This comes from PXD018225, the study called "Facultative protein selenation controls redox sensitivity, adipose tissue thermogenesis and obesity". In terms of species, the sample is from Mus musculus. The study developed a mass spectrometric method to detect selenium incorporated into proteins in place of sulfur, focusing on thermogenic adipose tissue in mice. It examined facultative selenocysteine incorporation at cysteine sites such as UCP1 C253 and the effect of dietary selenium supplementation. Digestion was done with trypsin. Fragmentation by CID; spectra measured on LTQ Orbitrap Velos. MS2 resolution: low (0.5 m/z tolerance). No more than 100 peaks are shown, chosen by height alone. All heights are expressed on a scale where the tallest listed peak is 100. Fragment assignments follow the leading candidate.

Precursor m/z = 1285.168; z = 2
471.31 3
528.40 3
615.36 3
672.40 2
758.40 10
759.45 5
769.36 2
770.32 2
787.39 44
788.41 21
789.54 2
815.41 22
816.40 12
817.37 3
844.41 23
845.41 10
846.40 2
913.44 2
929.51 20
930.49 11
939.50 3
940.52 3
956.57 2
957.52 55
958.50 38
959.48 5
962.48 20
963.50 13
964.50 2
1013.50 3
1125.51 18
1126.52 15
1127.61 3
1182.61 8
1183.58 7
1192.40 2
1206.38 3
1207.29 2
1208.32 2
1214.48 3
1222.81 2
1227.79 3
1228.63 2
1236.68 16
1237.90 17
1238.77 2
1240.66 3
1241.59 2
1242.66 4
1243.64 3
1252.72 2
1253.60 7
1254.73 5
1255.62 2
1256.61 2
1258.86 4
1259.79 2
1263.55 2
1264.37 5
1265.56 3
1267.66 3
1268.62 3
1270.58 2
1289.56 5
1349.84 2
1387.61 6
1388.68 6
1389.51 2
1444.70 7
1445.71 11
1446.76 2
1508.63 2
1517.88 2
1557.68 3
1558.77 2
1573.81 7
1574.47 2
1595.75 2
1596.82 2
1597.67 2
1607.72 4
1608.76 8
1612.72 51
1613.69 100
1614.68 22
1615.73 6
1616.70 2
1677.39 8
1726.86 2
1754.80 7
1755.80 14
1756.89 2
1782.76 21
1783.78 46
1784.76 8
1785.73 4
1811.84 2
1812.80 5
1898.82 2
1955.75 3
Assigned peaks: 957.52 -> b8 | 1612.72 -> y11 | 787.39 -> b6 | 958.50 -> b8 M+1 | 844.41 -> b7 | 815.41 -> y5 | 788.41 -> b6 M+1 | 1782.76 -> y13 | 929.51 -> a8 | 962.48 -> y6 | 1125.51 -> y7 | 1126.52 -> y7 M+1 | 963.50 -> y6 M+1 | 845.41 -> b7 M+1 | 758.40 -> y4 | 1182.61 -> b10 | 1754.80 -> b14 | 1444.70 -> b12 | 1183.58 -> b10 M+1 | 1387.61 -> y9 | 1607.72 -> b13 | 939.50 -> b8-H2O | 471.31 -> b2 | 528.40 -> b3 | 615.36 -> b4 | 1595.75 -> y11-NH3 | 1811.84 -> b15 | 672.40 -> b5 | 1596.82 -> y11-NH3 M+1 | 1270.58 -> y8-H2O | 1726.86 -> a14 | 770.32 -> b6-NH3 | 769.36 -> b6-H2O
Ranked matches: {"[+229.1629]-QLGSGDGIPQVYYFGPC[+125.0477]GK[+229.1629]": 0.99}
Modifications: a TMT 6/10/11-plex tag on the N-terminus, N-ethylmaleimide on C17 and a TMT 6/10/11-plex tag on K19
Theoretical neutral mass: 2568.3088 Da
Share of listed intensity explained: 50%
Bonds covered: 12 of 18
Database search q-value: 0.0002
Stretches of unproven order: Q1-L2, P9-Q10, V11-Y12, P16-K19